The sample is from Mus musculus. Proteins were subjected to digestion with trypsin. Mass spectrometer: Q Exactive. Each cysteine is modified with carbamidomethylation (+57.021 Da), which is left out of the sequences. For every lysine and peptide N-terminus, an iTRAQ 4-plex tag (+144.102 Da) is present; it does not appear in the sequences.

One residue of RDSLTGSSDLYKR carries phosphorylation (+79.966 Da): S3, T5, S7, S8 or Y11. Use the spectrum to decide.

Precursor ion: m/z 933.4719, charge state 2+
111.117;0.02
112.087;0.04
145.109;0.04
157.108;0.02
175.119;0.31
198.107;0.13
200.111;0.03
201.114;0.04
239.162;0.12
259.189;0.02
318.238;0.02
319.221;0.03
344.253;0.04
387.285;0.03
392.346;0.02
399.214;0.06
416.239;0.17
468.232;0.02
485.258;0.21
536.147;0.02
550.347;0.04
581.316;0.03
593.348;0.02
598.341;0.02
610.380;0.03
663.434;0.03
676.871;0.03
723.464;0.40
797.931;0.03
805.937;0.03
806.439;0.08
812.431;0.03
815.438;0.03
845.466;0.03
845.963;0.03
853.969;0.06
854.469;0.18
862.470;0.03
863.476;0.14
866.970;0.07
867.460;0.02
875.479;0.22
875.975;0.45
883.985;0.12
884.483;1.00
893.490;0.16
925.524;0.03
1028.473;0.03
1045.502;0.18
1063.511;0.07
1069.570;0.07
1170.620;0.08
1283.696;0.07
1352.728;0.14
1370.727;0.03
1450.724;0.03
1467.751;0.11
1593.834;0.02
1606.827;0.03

Putting the modification on S3 matches y9 at 1170.620 and y10 at 1283.696; putting it on T5 does not. Placement on S3 fits y8 at 1069.570, y9 at 1170.620 and y10 at 1283.696; placement on S7 does not. y8 at 1069.570, y9 at 1170.620 and y10 at 1283.696: consistent with S3, not with S8. S3 is the modified position, so the peptide reads RDS[Phospho]LTGSSDLYKR.

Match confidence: almost certain
Peaks accounted for: 112.087 immonium R-NH3 | 145.109 cleaved tag | 157.108 y1-H2O | 175.119 y1 | 399.214 b2-NH3 | 416.239 b2 | 485.258 b3-H3PO4 | 593.348 y3-NH3 | 598.341 b4-H3PO4 | 610.380 y3 | 676.871 y11-H3PO4^2+ | 723.464 y4 | 884.483 p-H3PO4^2+ | 925.524 y6 | 1028.473 b8 | 1045.502 b9-H3PO4 | 1069.570 y8 | 1170.620 y9 | 1283.696 y10 | 1352.728 y11-H3PO4 | 1450.724 y11 | 1467.751 y12-H3PO4 | 1593.834 b12-H3PO4